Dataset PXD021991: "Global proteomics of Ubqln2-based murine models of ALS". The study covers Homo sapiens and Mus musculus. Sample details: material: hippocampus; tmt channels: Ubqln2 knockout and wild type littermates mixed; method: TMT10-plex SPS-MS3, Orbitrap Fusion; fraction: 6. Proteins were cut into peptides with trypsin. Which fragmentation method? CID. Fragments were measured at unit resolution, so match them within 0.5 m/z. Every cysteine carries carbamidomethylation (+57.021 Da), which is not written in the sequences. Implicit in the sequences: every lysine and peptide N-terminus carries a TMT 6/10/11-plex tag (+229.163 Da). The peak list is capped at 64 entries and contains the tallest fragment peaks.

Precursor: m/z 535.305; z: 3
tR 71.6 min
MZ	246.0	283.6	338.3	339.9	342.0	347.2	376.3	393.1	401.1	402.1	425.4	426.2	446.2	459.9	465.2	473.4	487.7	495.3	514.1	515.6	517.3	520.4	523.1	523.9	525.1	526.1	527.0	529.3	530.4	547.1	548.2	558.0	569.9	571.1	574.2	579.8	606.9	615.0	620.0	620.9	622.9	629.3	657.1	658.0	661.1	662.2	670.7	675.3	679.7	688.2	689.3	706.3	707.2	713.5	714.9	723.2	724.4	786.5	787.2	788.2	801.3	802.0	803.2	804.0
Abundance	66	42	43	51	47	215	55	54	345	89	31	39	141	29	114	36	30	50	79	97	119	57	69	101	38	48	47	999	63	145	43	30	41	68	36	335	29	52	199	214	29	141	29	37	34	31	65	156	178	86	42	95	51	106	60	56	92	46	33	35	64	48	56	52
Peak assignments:
mz,ion
246.0,y2
347.2,y3
401.1,b7++
446.2,y4
465.2,b8++
515.6,y10++
547.1,y5
548.2,y5 iso1
574.2,b4
579.8,b10++
629.3,b11++
675.3,y6
679.7,b12++
688.2,b6
689.3,b6 iso1
706.3,b13-H2O++
Best hit: GSSLGGLQQTVTAR 99%
Mods: only the fixed ones
Elemental formula: C64[13C]4H119N20[15N]O23
Bonds covered: 8 of 13
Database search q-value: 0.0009
Protein: Receptor-type tyrosine-protein phosphatase S (Ptprs, B0V2N1)
Residues: 1078-1091
Organism: Mus musculus
Neutral mass: 1602.893 Da
Order not shown by the fragments: G1-L4, A13-R14